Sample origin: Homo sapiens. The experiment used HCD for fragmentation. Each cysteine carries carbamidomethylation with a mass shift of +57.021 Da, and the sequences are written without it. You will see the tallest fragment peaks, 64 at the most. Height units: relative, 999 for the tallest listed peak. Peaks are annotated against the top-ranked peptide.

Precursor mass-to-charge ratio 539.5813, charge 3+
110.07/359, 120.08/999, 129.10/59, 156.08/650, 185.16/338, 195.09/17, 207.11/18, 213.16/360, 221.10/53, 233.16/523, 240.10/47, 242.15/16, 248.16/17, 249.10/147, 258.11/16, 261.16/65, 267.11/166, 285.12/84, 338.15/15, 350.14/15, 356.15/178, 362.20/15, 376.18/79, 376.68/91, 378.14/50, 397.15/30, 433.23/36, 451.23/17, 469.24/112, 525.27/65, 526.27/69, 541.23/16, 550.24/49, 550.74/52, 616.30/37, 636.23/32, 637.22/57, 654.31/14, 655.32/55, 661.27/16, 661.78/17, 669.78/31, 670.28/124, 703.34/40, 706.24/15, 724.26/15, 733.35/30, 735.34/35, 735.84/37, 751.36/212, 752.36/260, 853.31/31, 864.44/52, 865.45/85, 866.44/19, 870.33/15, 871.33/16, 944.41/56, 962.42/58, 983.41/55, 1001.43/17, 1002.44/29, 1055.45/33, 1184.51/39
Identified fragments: 156.08 y1 +H, 285.12 y2 +E, 356.15 y3 +A, 469.24 y4 +L, 616.30 y5 +F, 703.34 y6 +S, 962.42 y9 +GSD, 550.24 y10^2+ +H, 735.34 y13^2+ +LQE, 261.16 b2 +FL, 655.32 b5 +QEH, 1001.43 b9, 267.11 y2-H2O, 338.15 y3-H2O, 451.23 y4-H2O, 944.41 y9-H2O, 541.23 y10-H2O^2+, 669.78 y12-H2O^2+, 670.28 y12-NH3^2+, 983.41 b9-H2O, 233.16 a2, 195.09 internal HG, 240.10 internal QE-H2O, 242.15 internal LQ, 258.11 internal QE, 397.15 internal HGSD, 110.07 Imm-H, 120.08 Imm-F, 550.74 y10^2+ iso1, 735.84 y13^2+ iso1
First choice: FLQEHGSDSFLAEH
Probability: 0.99
Alternatives: -
Molecular formula: C72H101N19O24 | Calculated monoisotopic mass: 1615.7267 Da | Precursor mass error: -2.9 ppm | Intensity explained: 62% | Cleavages seen: 10 of 13 | Source protein: Peptidyl-prolyl cis-trans isomerase FKBP3 (FKBP3, Q00688) | Taxon: Homo sapiens | Measured neutral mass: 1615.722 Da | Order not fixed by the main ion series: Q3-E4, G6-D8